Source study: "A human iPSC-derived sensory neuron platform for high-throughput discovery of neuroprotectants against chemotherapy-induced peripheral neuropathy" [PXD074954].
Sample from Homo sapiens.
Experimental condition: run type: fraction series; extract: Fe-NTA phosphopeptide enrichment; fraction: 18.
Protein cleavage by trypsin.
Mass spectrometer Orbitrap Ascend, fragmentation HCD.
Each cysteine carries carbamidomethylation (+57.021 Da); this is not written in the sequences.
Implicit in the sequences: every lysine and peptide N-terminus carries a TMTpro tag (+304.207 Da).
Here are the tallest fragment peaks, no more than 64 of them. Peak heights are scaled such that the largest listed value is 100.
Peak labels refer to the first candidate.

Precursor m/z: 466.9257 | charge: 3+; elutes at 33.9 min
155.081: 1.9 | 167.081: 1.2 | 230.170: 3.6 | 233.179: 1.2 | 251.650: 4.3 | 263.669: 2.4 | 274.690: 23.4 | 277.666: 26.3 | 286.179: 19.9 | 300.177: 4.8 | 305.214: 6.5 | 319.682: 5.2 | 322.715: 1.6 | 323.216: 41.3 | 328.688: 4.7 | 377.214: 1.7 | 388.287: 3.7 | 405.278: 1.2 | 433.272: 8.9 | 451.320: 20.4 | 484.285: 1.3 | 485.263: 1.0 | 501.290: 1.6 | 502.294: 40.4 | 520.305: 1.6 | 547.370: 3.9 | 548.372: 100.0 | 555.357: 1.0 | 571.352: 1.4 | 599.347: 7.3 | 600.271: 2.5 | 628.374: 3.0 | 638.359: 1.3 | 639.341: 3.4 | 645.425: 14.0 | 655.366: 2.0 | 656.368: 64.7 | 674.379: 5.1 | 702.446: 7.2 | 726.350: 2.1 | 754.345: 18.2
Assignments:
155.08,int PG
274.69,y2++
305.21,intact tag
323.22,y3++
405.28,a1+
433.27,b1+
451.32,y1+
502.29,b2-H3PO4+
548.37,y2+
599.35,b3-H3PO4+
600.27,b2+
645.43,y3+
656.37,b4-H3PO4+
702.45,y4+
726.35,a4+
754.35,b4+
Peptide call: QS(+79.97)PGPPK
Confidence: 99%
Lower-ranked matches: nothing close
Calculated monoisotopic mass: 1397.7565 Da
Error: -0.9 ppm
Intensity explained: 77%
From protein: Transmembrane protein 132A (TMEM132A, Q24JP5)
Observed mass: 1397.755 Da